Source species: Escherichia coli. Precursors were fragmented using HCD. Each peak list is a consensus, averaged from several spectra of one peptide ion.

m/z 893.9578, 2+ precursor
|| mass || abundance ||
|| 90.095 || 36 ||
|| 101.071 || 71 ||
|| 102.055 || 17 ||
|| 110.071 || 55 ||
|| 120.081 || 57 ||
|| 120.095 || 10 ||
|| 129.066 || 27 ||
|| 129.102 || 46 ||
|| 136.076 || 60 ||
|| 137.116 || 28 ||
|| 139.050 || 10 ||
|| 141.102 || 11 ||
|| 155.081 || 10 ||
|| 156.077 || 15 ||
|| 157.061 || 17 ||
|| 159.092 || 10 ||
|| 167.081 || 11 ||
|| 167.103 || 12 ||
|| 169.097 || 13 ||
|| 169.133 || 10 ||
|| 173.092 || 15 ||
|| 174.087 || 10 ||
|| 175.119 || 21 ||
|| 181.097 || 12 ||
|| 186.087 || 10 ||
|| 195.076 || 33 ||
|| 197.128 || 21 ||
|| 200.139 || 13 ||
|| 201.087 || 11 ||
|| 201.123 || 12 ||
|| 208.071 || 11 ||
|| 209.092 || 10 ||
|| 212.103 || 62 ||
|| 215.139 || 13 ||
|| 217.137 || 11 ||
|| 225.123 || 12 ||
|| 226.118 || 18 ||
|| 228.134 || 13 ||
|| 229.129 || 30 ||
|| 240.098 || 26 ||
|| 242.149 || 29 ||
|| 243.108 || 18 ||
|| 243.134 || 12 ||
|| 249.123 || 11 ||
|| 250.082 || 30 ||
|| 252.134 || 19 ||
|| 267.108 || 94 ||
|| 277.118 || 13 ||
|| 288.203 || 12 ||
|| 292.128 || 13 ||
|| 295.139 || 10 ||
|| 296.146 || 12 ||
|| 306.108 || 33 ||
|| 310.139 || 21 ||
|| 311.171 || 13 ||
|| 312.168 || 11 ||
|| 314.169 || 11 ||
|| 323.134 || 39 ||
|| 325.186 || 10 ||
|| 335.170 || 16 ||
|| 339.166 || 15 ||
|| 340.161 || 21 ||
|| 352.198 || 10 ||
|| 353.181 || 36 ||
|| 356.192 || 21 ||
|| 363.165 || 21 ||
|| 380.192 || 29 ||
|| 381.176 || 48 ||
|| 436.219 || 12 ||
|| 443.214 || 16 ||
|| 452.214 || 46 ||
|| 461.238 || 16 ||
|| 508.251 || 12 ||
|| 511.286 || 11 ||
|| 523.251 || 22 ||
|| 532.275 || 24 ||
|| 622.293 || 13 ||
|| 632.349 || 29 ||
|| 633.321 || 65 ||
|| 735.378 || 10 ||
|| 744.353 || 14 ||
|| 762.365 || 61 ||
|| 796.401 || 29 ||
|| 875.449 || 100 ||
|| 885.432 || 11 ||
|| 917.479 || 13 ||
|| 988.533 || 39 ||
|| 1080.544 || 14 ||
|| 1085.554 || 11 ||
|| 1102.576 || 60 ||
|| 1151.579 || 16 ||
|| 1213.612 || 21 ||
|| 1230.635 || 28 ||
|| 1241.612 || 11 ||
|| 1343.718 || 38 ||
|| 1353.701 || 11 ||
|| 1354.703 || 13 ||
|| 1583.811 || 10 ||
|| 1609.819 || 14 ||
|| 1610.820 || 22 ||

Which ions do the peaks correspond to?
ion	m/z
immonium Y	136.076
y1	175.119
a2	181.097
b2	209.092
b3-H2O	292.128
b3	310.139
a4	353.181
b4-H2O	363.165
b4	381.176
b5	452.214
b6	523.251
y6	632.349
y9	917.479
y10	1080.544
y11	1151.579

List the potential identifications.
E(pyro)PTAAALAYGLDKGTGNR [99%]

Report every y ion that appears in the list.
y1, y6, y9, y10 and y11.

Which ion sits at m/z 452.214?
m/z 452.214, ion b5, the first 5 residues (EPTAA), charge 1+.

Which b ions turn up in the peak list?
b2, b3, b4, b5 and b6.

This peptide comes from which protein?
Chaperone protein DnaK (dnaK, P0A6Y8), residues 171 to 188.